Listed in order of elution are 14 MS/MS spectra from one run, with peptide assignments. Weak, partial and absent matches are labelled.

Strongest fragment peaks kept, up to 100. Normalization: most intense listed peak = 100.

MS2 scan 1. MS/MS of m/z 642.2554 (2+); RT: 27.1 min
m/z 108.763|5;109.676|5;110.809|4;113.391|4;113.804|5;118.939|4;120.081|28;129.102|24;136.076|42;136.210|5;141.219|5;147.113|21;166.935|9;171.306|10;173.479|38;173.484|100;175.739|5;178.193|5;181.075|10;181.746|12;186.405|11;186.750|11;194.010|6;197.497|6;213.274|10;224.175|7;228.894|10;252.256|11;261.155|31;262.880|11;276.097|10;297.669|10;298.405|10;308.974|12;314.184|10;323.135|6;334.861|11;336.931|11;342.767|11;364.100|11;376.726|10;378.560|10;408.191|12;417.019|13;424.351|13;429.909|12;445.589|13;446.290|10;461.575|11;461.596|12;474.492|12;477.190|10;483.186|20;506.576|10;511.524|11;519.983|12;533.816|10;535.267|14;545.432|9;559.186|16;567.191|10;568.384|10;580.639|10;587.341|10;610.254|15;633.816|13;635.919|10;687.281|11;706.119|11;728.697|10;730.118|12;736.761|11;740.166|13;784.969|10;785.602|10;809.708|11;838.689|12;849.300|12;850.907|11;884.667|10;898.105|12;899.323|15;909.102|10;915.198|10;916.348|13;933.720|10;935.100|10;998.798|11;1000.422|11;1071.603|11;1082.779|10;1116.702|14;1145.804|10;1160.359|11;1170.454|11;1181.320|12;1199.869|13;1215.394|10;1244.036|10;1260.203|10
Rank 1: FGYDNKC(triox)M(ox)NK [moderate, 75%]; else anything else [very low, 25%]
Annotation: 147.113 [y1] | 261.155 [y2] | 408.191 [y3] | 559.186 [y4] | 687.281 [y5] | 916.348 [y7] | 483.186 [b4] | 129.102 [y1-18] | 899.323 [y7-17] | 610.254 [precursor-64^2+] | 120.081 [imm F] | 136.076 [imm Y]

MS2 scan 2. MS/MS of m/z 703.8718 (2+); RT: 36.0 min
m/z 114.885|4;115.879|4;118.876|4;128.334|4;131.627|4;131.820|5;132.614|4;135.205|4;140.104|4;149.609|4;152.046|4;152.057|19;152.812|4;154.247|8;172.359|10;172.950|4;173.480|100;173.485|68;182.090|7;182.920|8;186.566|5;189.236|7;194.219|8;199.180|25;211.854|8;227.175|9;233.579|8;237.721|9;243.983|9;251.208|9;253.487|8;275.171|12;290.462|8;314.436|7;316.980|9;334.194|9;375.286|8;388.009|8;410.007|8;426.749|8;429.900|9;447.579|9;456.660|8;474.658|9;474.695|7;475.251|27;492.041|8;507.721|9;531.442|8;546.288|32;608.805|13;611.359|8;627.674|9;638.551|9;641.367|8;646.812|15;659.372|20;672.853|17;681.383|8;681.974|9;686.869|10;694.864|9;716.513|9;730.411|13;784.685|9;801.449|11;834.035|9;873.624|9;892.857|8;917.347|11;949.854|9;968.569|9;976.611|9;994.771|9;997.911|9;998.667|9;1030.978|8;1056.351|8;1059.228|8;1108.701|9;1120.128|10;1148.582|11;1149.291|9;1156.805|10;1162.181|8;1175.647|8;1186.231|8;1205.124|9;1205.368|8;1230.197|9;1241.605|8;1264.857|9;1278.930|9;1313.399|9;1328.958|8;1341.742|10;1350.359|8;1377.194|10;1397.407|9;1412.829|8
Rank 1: IIFIDGAMGTQIQ [low, 60%]; else anything else [low, 40%]
Annotation: 546.288 [y5] | 227.175 [b2] | 659.372 [b6] | 730.411 [b7] | 641.367 [b6-18] | 199.180 [a2] | 694.864 [precursor-18^2+]

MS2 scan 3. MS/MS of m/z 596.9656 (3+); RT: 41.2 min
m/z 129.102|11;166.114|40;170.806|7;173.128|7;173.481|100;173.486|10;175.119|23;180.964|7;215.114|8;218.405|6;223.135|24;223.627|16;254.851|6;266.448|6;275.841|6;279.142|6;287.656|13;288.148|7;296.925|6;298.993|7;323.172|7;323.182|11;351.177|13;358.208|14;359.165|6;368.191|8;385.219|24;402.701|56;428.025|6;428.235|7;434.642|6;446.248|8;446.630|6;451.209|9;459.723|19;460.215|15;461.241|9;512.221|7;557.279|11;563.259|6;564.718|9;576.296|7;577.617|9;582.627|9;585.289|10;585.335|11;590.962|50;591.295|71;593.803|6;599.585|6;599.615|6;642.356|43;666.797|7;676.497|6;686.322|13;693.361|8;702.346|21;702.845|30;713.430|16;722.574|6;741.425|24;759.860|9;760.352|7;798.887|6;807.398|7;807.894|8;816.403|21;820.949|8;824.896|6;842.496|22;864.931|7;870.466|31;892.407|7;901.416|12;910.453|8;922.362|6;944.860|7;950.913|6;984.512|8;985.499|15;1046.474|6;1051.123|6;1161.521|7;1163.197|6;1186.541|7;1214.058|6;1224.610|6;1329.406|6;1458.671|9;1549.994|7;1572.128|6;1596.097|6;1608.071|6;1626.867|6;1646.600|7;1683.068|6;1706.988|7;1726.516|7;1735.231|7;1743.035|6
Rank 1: RLDSIGVEN(deam)TEENRR [moderate, 75%]; else RLDSIGVENTEENRR with an M+1 precursor [very low, 25%]
The 1 Da shift has two readings: isotope or deamidation.
Annotation under the best match: 175.119 [y1] | 166.114 [y2^2+] | 223.135 [y3^2+] | 287.656 [y4^2+] | 402.701 [y6^2+] | 460.215 [y7^2+] | 702.845 [y12^2+] | 760.352 [y13^2+] | 385.219 [b3] | 585.335 [b5] | 642.356 [b6] | 741.425 [b7] | 870.466 [b8] | 985.499 [b9] | 1458.671 [b13] | 807.894 [b14^2+] | 428.235 [y3-17] | 557.279 [y4-17] | 279.142 [y4-17^2+] | 686.322 [y5-17] | 901.416 [y7-18] | 451.209 [y7-18^2+] | 1186.541 [y10-18] | 368.191 [b3-17] | 798.887 [b14-18^2+] | 713.430 [a7] | 590.962 [precursor-18^3+] | 591.295 [precursor-17^3+]

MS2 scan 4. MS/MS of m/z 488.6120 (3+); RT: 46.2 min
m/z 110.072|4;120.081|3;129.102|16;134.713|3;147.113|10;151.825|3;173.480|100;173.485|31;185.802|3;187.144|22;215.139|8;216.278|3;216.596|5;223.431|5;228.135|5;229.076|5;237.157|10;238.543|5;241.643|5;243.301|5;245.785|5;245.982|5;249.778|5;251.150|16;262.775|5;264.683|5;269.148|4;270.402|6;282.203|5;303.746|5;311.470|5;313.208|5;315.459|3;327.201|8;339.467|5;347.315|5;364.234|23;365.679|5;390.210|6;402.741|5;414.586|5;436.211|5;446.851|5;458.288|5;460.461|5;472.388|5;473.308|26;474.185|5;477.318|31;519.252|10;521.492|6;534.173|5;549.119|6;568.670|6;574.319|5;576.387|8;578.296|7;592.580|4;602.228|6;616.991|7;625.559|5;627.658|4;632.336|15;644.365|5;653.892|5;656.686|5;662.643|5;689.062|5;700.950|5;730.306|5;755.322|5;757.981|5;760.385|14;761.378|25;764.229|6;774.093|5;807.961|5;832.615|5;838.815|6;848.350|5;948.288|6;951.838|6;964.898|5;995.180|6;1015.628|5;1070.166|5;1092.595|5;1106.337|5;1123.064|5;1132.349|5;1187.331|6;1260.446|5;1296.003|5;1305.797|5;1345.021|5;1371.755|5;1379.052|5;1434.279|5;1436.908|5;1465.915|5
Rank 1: HLIIVQDGDPTKK [very high, 99%]
Intensity explained: 21% | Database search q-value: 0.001
Annotation: 147.113 [y1] | 473.308 [y4] | 237.157 [y4^2+] | 760.385 [y7] | 251.150 [b2] | 364.234 [b3] | 477.318 [b4] | 576.387 [b5] | 129.102 [y1-18] | 436.211 [y8-17^2+] | 110.072 [imm H]

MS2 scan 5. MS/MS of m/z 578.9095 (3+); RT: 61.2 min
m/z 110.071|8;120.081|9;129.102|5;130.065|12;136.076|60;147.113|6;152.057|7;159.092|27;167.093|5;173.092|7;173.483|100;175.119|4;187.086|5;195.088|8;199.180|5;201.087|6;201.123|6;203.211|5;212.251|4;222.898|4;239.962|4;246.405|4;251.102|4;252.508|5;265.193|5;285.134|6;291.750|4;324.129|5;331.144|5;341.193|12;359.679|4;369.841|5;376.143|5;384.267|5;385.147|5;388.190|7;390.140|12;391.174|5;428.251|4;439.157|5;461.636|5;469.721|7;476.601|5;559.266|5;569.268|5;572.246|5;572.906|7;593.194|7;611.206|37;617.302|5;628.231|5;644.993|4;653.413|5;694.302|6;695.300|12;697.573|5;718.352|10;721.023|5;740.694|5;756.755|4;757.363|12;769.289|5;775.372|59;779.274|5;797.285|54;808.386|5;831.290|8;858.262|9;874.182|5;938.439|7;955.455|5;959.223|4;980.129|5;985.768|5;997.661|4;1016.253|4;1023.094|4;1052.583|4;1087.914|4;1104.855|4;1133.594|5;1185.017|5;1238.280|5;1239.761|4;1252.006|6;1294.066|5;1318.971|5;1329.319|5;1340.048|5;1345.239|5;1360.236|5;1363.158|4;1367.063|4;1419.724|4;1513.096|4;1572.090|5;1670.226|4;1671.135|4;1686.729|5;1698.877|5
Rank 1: HGEN(deam)GDWYGTFEGHK [very high, 98%]
Intensity explained: 45% | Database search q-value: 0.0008
Annotation: 147.113 [y1] | 341.193 [y3] | 617.302 [y5] | 718.352 [y6] | 359.679 [y6^2+] | 775.372 [y7] | 388.190 [y7^2+] | 938.439 [y8] | 469.721 [y8^2+] | 195.088 [b2] | 324.129 [b3] | 439.157 [b4] | 611.206 [b6] | 797.285 [b7] | 129.102 [y1-18] | 757.363 [y7-18] | 593.194 [b6-18] | 779.274 [b7-18] | 390.140 [b7-18^2+] | 167.093 [a2] | 769.289 [a7] | 572.906 [precursor-18^3+] | 110.071 [imm H] | 120.081 [imm F] | 136.076 [imm Y] | 159.092 [imm W]

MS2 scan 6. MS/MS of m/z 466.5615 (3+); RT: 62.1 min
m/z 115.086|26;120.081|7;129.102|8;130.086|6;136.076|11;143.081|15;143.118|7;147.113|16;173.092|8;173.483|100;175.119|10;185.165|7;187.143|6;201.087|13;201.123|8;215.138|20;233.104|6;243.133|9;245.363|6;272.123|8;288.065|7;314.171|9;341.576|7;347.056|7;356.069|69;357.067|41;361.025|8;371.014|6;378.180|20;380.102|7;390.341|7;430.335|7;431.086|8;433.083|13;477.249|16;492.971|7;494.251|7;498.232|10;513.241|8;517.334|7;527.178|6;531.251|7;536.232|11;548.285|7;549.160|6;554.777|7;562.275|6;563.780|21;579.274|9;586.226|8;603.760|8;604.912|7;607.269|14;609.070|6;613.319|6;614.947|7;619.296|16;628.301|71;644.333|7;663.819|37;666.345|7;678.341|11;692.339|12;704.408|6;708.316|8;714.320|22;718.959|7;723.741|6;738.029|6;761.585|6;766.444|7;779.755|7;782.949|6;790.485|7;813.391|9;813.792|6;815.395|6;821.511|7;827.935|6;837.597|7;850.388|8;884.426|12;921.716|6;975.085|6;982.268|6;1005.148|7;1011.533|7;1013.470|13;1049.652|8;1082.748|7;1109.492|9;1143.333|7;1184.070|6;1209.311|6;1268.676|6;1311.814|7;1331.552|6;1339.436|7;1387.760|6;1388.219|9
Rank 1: AAELEAVGSAVC(cam)AK with a sodium ion in place of a proton (+21.982 Da); the site is not settled [high, 90%]
Annotation: 147.113 [y1] | 378.180 [y3] | 477.249 [y4] | 548.285 [y5] | 692.339 [y7] | 1013.470 [y10] | 563.780 [y11^2+] | 628.301 [y12^2+] | 663.819 [y13^2+] | 143.081 [b2] | 272.123 [b3] | 536.232 [b5] | 607.269 [b6] | 850.388 [b9] | 129.102 [y1-18] | 130.086 [y1-17] | 201.123 [y2-17] | 498.232 [y10-18^2+] | 554.777 [y11-18^2+] | 619.296 [y12-18^2+] | 115.086 [a2] | 579.274 [a6] | 314.171 [internal AEL]

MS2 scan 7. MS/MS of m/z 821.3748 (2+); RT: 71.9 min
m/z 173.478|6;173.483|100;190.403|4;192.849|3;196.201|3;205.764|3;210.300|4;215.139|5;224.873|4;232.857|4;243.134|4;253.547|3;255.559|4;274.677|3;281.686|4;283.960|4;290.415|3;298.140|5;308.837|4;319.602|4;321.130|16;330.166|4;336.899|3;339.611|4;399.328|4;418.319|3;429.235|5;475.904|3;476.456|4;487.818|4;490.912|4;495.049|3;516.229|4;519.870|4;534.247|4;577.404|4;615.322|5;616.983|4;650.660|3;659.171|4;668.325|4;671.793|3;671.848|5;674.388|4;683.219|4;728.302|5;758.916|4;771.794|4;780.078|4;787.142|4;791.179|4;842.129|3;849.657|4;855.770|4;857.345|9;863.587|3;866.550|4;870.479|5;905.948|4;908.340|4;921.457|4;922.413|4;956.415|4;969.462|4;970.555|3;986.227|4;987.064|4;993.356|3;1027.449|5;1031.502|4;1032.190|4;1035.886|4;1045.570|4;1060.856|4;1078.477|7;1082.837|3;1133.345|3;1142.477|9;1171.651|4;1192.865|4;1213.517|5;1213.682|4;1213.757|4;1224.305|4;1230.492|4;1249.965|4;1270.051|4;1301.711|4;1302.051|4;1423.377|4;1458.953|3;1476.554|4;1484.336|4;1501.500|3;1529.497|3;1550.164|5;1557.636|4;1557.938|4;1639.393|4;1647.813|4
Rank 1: VSELADAVEDM(ox)YGAR [high, 90%]
Intensity explained: 11% | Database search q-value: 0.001
Annotation: 728.302 [y6] | 857.345 [y7] | 956.415 [y8] | 1027.449 [y9] | 1142.477 [y10] | 1213.517 [y11] | 429.235 [b4] | 1078.477 [y10-64] | 298.140 [b3-18] | 668.325 [b7-18]

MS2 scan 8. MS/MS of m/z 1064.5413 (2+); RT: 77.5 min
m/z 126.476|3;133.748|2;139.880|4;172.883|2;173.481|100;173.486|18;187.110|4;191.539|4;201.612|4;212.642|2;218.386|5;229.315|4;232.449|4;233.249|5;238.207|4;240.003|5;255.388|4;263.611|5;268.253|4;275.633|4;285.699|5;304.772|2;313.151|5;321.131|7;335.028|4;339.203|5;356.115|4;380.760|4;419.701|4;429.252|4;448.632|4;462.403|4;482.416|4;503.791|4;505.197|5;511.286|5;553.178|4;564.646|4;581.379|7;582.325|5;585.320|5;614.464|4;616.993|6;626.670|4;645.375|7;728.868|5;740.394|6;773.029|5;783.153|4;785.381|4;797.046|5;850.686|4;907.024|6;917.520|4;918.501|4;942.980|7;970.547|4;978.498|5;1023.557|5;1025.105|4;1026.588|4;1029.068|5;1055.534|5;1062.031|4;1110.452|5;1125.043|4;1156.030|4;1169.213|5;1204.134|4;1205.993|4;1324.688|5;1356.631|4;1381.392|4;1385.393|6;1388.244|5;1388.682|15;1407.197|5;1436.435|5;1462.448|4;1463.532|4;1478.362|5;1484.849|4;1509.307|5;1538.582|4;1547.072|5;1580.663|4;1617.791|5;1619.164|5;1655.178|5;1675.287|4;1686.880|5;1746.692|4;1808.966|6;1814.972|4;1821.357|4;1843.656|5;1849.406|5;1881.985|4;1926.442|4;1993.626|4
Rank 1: TAAPAVASAPAASGSASDPLM(ox)LR [moderate, 65%]; else anything else [very low, 35%]
Annotation: 645.375 [y5] | 1388.682 [y14] | 1617.791 [y17] | 942.980 [y20^2+] | 978.498 [y21^2+] | 511.286 [b6] | 582.325 [b7] | 740.394 [b9] | 581.379 [y5-64] | 1324.688 [y14-64] | 1055.534 [precursor-18^2+]

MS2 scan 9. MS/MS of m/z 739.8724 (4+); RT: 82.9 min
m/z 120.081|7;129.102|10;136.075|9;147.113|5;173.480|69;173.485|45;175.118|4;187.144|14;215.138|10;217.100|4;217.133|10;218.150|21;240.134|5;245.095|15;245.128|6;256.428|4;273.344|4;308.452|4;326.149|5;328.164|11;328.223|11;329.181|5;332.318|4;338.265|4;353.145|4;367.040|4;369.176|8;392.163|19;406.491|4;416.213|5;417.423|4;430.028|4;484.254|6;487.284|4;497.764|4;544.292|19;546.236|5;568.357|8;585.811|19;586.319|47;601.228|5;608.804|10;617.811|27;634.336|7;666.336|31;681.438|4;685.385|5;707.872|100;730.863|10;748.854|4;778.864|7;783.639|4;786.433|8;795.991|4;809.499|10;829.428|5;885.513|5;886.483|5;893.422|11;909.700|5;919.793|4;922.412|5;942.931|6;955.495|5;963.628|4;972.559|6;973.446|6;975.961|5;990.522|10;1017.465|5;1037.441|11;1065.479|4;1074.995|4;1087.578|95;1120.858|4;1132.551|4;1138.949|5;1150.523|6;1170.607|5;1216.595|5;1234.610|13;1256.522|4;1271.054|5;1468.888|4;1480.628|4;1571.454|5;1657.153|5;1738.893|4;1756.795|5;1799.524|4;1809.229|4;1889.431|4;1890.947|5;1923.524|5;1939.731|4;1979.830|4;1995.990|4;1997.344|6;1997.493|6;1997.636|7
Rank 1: RVLQAIQYVQSN(deam)PDEVC(cam)PAGWKPGDK [very low, 25%]; else RVLQAIQYVQSNPDEVC(cam)PAGWKPGDK with an M+1 precursor [very low, 25%]; else RVLQAIQYVQ(deam)SNPDEVC(cam)PAGWKPGDK [very low, 10%]; else anything else [low, 40%]
The 1 Da shift has two readings: isotope or deamidation.
Annotation under the best match: 147.113 [y1] | 416.213 [y4] | 955.495 [y9] | 568.357 [b5] | 681.438 [b6] | 809.499 [b7] | 972.559 [b8] | 129.102 [y1-18] | 1065.479 [y19-18^2+] | 120.081 [b2-17^2+] | 136.075 [imm Y]

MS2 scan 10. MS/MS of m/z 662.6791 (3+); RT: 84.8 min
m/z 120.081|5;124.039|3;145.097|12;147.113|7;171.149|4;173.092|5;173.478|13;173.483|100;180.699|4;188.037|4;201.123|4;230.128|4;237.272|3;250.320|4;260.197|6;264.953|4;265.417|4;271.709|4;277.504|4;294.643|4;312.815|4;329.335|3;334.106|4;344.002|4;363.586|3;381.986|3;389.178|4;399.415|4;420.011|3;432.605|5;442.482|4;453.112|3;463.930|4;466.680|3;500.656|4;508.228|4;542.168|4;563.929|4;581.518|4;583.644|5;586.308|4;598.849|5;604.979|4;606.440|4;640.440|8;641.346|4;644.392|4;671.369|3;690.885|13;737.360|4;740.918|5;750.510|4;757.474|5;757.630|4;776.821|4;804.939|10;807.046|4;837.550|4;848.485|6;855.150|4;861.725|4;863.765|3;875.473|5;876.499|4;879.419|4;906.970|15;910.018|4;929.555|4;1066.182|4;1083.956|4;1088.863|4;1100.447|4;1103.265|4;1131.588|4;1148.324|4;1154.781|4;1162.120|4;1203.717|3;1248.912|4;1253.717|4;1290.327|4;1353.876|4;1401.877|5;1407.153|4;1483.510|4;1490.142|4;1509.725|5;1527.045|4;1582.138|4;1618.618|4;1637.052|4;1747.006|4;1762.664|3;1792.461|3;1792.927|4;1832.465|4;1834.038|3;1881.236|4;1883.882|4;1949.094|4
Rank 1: TAGM(ox)EVGQVGFHDPALVLK with an M+1 precursor [moderate, 65%]; else anything else [very low, 35%]
Annotation: 147.113 [y1] | 260.197 [y2] | 640.440 [y6] | 690.885 [y13^2+] | 804.939 [y15^2+] | 906.970 [y17^2+] | 604.979 [y17^3+] | 173.092 [b2] | 145.097 [a2] | 120.081 [imm F]

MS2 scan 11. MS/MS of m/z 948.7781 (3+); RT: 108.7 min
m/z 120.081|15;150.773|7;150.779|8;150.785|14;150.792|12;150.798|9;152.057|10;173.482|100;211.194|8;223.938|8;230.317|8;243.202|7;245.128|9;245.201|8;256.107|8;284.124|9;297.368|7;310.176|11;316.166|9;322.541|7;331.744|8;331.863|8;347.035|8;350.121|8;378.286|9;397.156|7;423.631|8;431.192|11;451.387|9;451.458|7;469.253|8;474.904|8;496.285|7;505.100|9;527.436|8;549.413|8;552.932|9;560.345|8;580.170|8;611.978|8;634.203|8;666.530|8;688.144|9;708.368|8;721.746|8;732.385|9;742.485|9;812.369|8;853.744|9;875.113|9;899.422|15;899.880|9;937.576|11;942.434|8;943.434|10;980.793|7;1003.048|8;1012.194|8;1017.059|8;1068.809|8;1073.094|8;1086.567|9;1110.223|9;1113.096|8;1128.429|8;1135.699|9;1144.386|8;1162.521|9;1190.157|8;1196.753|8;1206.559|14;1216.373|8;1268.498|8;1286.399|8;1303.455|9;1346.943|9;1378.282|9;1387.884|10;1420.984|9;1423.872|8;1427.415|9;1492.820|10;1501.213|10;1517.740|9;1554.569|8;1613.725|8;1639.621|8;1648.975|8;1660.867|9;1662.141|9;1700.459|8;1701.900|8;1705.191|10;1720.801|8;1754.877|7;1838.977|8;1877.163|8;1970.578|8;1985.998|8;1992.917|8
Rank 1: FPADPDQTVDVANHSWANYFVSAYK with an M+2 precursor [low, 40%]; else anything else [low, 60%]
Annotation: 310.176 [y2] | 1206.559 [y21^2+] | 245.128 [b2] | 316.166 [b3] | 431.192 [b4] | 942.434 [precursor-17^3+] | 120.081 [imm F]

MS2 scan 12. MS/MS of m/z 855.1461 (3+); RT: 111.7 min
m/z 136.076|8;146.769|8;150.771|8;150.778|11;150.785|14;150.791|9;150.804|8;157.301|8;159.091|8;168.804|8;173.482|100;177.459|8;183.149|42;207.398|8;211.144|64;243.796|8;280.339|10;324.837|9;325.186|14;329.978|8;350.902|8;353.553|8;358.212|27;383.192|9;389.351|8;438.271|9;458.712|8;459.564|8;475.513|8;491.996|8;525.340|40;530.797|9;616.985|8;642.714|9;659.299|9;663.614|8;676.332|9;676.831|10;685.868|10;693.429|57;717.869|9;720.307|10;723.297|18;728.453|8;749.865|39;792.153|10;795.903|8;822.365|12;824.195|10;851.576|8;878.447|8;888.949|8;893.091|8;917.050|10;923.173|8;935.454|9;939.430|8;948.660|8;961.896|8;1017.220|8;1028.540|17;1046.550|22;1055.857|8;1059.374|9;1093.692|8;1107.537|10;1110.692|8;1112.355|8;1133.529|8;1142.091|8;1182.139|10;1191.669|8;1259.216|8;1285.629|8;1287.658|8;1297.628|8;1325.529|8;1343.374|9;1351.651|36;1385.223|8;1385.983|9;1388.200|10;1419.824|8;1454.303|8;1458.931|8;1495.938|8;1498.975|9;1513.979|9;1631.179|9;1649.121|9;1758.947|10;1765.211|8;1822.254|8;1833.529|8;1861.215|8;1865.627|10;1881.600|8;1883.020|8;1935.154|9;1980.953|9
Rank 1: LVGSYGPATTVPQVLADTVPAPPAIK with an M+1 precursor [low, 60%]; else anything else [low, 40%]
Annotation: 525.340 [y5] | 693.429 [y7] | 1419.824 [y14] | 1046.550 [b11] | 438.271 [y9-18^2+] | 1028.540 [b11-18] | 136.076 [imm Y]

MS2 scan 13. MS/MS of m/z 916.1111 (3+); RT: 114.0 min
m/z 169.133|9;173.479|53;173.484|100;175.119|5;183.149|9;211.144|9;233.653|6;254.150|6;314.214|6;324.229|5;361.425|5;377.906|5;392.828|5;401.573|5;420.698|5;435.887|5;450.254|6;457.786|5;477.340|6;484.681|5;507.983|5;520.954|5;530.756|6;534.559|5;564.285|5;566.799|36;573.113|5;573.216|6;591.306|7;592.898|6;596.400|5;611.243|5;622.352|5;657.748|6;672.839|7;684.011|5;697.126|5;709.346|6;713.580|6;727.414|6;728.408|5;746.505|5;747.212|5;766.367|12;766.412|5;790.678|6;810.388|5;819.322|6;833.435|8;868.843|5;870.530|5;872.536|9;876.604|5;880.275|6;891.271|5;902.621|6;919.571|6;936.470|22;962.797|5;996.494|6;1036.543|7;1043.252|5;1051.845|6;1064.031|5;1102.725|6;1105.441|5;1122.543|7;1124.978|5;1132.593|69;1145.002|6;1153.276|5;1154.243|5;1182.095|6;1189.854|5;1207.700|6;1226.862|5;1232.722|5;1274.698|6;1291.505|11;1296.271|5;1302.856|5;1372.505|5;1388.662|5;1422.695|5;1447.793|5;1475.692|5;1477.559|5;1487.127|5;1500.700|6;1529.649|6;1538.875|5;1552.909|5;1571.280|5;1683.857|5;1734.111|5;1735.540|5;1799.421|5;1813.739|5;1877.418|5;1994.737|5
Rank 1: N(deam)GDADVM(ox)VAGGSEAPIIPVGLGGFVAC(cam)R [high, 85%]; else anything else [very low, 15%]
Intensity explained: 23% | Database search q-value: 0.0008
Annotation: 175.119 [y1] | 709.346 [y6] | 766.367 [y7] | 936.470 [y9] | 1132.593 [y11] | 566.799 [y11^2+] | 728.408 [y14^2+] | 573.216 [b6] | 819.322 [b8] | 1291.505 [b14] | 254.150 [internal PVG] | 324.229 [internal PII]

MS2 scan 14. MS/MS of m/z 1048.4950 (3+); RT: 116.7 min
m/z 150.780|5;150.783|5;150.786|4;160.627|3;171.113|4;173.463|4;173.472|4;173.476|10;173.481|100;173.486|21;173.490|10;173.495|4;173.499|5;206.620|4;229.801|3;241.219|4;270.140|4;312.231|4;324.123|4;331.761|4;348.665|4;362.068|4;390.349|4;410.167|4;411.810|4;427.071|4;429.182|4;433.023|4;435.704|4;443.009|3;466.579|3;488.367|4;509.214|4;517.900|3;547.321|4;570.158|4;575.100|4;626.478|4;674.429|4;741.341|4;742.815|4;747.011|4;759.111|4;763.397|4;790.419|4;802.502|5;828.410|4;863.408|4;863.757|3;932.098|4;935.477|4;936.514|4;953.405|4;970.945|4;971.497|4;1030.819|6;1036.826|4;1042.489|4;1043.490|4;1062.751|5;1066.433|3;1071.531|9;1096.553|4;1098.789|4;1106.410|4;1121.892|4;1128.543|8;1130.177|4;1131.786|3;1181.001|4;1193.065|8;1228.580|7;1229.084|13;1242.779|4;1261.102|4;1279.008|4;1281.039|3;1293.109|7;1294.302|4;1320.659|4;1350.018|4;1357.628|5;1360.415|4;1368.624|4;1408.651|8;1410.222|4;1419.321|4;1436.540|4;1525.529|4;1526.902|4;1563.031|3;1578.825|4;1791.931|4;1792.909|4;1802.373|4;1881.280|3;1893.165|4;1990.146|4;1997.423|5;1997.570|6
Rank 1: LGASTEEAEDNSAAM(ox)AAETVKDFLETGTIR [high, 90%]
Intensity explained: 14% | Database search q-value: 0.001
Annotation: 547.321 [y5] | 936.514 [y8] | 790.419 [y14^2+] | 1128.543 [y21^2+] | 1193.065 [y22^2+] | 1228.580 [y23^2+] | 1293.109 [y24^2+] | 1357.628 [y25^2+] | 171.113 [b2] | 1261.102 [y24-64^2+] | 741.341 [b8-18] | 1042.489 [precursor-18^3+] | 1229.084 [y23^2+ isotope]

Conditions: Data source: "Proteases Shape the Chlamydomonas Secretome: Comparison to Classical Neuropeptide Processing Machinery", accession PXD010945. The origin of the sample is Chlamydomonas reinhardtii. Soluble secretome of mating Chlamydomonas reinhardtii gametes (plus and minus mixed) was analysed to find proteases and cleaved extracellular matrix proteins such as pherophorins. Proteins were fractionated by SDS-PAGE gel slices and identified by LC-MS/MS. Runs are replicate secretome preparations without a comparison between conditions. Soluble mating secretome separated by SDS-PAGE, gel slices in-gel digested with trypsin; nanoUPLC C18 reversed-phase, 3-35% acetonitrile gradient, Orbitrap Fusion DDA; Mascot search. The sample: material: soluble secretome of mating gametes; extract: SDS-PAGE gel slice, tryptic digest. Enzyme: trypsin. Instrument used: Orbitrap Fusion. Fragmentation used: HCD.